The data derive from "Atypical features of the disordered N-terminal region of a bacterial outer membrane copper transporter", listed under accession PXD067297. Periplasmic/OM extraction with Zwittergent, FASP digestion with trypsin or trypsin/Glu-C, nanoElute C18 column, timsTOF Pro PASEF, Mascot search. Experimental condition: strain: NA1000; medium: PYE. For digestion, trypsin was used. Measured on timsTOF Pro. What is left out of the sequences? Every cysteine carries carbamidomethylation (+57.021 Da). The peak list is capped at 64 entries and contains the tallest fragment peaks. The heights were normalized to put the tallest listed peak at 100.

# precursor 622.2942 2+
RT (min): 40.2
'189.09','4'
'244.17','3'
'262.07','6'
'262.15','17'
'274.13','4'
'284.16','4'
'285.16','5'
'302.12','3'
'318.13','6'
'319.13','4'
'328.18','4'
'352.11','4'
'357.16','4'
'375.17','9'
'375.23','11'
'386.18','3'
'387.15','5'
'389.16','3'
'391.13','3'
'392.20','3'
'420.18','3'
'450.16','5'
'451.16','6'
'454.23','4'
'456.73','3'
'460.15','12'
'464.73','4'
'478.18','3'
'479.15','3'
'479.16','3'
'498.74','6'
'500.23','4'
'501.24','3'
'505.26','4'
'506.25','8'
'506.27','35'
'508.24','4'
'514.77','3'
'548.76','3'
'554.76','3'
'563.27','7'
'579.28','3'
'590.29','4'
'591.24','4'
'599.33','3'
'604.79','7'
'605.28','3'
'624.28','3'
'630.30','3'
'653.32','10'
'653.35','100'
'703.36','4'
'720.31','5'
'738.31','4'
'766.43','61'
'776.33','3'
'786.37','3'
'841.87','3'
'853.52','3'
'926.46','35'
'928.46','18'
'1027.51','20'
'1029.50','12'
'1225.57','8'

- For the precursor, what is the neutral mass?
  Neutral mass: 1242.574 Da; formula: (m/z − 1.00728) × 2.

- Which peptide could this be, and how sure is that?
  SETCLFMLSR (prob. 0.99)

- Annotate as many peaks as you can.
  189.09 a2
262.15 y2
318.13 b3
357.16 int. TCL-H2O
375.17 int. TCL
375.23 y3
391.13 int. ETC
392.20 int. LFM
460.15 b4-H2O
506.27 y4
591.24 b5
653.35 y5
720.31 b6-H2O
738.31 b6
766.43 y6
926.46 y7
1027.51 y8